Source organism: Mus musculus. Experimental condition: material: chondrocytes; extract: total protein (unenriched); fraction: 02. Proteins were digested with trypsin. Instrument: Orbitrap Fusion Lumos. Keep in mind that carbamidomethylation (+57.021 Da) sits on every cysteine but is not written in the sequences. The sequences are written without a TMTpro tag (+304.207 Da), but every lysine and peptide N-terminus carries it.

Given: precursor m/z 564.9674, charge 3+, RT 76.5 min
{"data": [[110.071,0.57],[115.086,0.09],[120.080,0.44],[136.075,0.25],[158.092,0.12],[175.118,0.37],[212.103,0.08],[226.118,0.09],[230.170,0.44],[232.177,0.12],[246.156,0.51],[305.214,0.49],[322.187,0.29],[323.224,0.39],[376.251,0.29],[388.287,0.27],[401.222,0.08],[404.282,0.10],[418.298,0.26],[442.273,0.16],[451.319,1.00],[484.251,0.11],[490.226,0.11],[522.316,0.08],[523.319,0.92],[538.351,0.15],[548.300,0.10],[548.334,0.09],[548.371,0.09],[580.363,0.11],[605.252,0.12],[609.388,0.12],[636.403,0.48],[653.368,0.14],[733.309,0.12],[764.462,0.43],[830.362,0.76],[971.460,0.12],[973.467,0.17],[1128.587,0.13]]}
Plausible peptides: {"AFIQVPQDEDAR": "99%"}
Modified residues: only the fixed ones
Calculated monoisotopic mass: 1691.8803 Da
Precursor mass error: +0.0 ppm
Backbone bonds with an ion: 10 of 11
Termini: one end was not made by the enzyme
Interpreted peaks: 120.080 is Imm-F | 158.092 is y1-NH3 | 175.118 is y1 | 226.118 is int PQ | 246.156 is y2 | 305.214 is cleaved tag | 376.251 is b1 | 490.226 is y4 | 523.319 is b2 | 605.252 is y5 | 636.403 is b3 | 733.309 is y6 | 764.462 is b4 | 830.362 is y7